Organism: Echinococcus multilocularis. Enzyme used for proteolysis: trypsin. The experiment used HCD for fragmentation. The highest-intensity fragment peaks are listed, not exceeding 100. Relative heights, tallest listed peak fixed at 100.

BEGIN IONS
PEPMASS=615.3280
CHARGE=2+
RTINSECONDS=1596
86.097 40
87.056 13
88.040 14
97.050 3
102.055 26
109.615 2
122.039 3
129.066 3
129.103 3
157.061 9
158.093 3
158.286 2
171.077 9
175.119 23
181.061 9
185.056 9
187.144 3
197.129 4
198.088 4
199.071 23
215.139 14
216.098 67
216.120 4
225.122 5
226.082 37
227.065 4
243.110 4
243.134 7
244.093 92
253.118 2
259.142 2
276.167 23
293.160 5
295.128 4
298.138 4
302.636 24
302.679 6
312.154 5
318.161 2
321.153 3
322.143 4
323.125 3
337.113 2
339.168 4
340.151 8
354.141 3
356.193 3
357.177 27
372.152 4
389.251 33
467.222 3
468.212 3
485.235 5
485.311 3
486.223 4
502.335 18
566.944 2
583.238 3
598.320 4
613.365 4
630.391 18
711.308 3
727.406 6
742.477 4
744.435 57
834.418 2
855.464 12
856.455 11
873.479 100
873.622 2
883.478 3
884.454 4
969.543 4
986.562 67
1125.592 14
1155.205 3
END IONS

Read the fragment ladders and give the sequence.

Taking the precursor at m/z 615.3280 with its charge of 2+, we get a neutral mass of 1228.641 Da.

y ladder, read from the C-terminal end, beginning with water plus a proton (19.018):
y1 175.119: +156.101 = R
y2 276.167: +101.048 = T
y3 389.251: +113.084 = L/I
y4 502.335: +113.084 = L/I
y5 630.391: +128.056 = Q
y6 744.435: +114.044 = N
y7 873.479: +129.044 = E
y8 986.562: +113.083 = L/I
What remains between the final y ion and the whole peptide (MH+)? 243.09 = maybe D + Q, or E + N, or G + W; order not shown

b series, N-terminal end first, starting from the mass of a proton (1.007):
b2 244.093: +243.086 = maybe D + Q, or E + N, or G + W; order not shown
b3 357.177: +113.084 = L/I
b4 486.223: +129.046 = E

Together the steps give {243.086}LENQLLTR, with each open stretch written as its mass. L stands for leucine or isoleucine, which have the same mass.

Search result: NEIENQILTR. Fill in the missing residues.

NE accounts for the 243.086 gap (calc. 243.086).
The peptide's calculated mass is 1228.641 Da.

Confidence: 0.99
Peak identities: 873.479 is y7, 244.093 is b2, 986.562 is y8, 216.098 is a2, 744.435 is y6, 86.097 is imm(L/I), 226.082 is b2-H2O, 389.251 is y3, 357.177 is b3, 102.055 is imm(E), 175.119 is y1, 276.167 is y2, 502.335 is y4, 630.391 is y5, 215.139 is int(LT), 87.056 is a1, 855.464 is y7-H2O, 856.455 is y7-NH3, 340.151 is b3-NH3, 243.134 is int(EI), 727.406 is y6-NH3, 225.122 is int(EI-H2O), 485.235 is int(IENQ), 613.365 is y5-NH3, 197.129 is int(LT-H2O), 243.110 is int(NQ), 339.168 is b3-H2O, 372.152 is int(ENQ), 227.065 is b2-NH3, 969.543 is y8-NH3, 486.223 is b4, 356.193 is int(NQI), 354.141 is int(ENQ-H2O), 485.311 is y4-NH3, 468.212 is b4-H2O, 583.238 is b5-NH3, 158.093 is y1-NH3, 187.144 is int(LT-CO), 259.142 is y2-NH3